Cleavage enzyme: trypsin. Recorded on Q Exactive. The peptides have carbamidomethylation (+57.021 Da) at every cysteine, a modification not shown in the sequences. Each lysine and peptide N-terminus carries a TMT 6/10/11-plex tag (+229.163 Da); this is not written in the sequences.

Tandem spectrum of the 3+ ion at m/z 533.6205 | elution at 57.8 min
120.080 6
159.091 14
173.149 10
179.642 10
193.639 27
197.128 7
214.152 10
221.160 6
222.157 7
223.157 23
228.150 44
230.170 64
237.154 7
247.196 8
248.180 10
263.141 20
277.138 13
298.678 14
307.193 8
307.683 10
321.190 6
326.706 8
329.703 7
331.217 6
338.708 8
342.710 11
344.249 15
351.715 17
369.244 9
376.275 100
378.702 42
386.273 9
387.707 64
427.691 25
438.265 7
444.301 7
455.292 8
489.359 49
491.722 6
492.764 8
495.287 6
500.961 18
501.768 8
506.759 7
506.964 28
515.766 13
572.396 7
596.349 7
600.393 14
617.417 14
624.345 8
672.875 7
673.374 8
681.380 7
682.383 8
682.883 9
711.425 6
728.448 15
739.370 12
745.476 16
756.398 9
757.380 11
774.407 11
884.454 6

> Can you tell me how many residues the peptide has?
8 residues in total.

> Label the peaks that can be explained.
y1 at 376.275, y2 at 489.359, y3 at 617.417, y4 at 745.476, b1 at 386.273, b1^2+ at 193.639, b2^2+ at 277.138, b4^2+ at 427.691, b5^2+ at 491.722, y3-NH3 at 600.393, y4-NH3 at 728.448, b2-H3PO4 at 455.292, b2-H3PO4^2+ at 228.150, b3-H3PO4^2+ at 321.190, b4-H3PO4 at 756.398, b4-H3PO4^2+ at 378.702, b5-H3PO4 at 884.454, b6-H3PO4^2+ at 506.759, p-H3PO4^3+ at 500.961, immonium W at 159.091, tag ion at 230.170

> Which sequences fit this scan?
RS(ph)WDQQIK
How sure: near certain

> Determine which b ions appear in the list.
b1, b2, b4 and b5.

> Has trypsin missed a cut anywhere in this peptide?
The number of missed sites is 1: after R1.